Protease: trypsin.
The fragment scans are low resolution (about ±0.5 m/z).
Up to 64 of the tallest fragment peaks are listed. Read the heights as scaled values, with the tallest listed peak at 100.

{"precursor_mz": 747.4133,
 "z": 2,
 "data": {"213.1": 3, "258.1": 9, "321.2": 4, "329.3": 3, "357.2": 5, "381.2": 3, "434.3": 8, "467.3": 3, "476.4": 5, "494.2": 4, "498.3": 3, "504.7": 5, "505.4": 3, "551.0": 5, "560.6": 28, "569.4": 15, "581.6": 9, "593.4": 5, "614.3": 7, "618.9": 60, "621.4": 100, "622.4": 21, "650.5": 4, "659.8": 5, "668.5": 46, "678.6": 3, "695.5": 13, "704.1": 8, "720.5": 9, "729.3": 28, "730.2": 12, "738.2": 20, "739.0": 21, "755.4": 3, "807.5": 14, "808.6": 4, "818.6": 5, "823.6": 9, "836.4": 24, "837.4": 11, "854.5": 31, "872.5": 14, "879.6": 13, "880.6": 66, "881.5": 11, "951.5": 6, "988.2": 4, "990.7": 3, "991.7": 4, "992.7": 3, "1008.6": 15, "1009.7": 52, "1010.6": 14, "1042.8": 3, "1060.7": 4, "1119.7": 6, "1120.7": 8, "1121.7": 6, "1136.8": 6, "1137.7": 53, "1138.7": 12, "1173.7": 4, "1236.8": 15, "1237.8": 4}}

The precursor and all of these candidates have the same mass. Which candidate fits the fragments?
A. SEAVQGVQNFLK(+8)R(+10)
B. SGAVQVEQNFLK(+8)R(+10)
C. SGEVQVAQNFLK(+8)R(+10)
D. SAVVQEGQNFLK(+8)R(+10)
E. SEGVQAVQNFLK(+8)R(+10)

SAVVQEGQNFLK(+8)R(+10), listed as D. b and y ion matches: 8 for A, 9 for B, 9 for C, 19 for D and 9 for E.

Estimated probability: 0.99
Peak identities: a4 = 329.3 | b4 = 357.2 | y3 = 434.3 | b5-H2O = 467.3 | y8 2+ = 505.4 | y9-H2O 2+ = 560.6 | y9 2+ = 569.4 | y4 = 581.6 | b6 = 614.3 | y10 2+ = 618.9 | y11 2+ = 668.5 | y5 = 695.5 | y12 2+ = 704.1 | y6 = 823.6 | y7 = 880.6 | y7 iso1 = 881.5 | y8-H2O = 991.7 | y8 = 1009.7 | y8 iso1 = 1010.6 | b10 = 1060.7 | y9-H2O = 1119.7 | y9-NH3 = 1120.7 | y9-NH3 iso1 = 1121.7 | y9 = 1137.7 | y9 iso1 = 1138.7 | b11 = 1173.7 | y10 = 1236.8 | y10 iso1 = 1237.8